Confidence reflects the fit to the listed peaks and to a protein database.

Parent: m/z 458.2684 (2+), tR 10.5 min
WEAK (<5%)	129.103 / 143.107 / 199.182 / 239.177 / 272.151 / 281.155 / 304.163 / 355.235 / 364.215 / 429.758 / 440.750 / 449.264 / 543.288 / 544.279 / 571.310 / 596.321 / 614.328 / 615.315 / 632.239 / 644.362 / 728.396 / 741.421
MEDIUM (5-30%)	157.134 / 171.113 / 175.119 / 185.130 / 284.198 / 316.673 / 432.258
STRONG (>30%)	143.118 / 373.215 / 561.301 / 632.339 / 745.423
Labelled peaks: [(143.12, "a2"), (157.13, "int(LA-CO)"), (171.11, "b2"), (175.12, "y1"), (185.13, "int(LA)"), (272.15, "y4-H2O++"), (281.16, "y4++"), (284.20, "b3"), (304.16, "y2"), (316.67, "y5++"), (355.24, "b4"), (373.22, "y6++"), (429.76, "y7++"), (432.26, "y3"), (449.26, "prec-H2O++"), (543.29, "y4-H2O"), (544.28, "y4-NH3"), (561.30, "y4"), (614.33, "y5-H2O"), (615.32, "y5-NH3"), (632.34, "y5"), (728.40, "y6-NH3"), (741.42, "b7"), (745.42, "y6")]
Possible peptides:
#1 GILAEKER - 99%
Modified residues: none
Molecular formula: C39H70N12O13
Precursor error: +4.1 ppm
Explained intensity: 96%
Neutral mass: 914.522 Da
Order not fixed by the main ion series: none

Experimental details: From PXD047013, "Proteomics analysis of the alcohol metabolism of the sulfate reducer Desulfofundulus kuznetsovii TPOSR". The sample was taken from Desulfofundulus sp. TPOSR. Protease for the digest: trypsin. Note that the data were acquired on Orbitrap Exploris 480 with HCD fragmentation.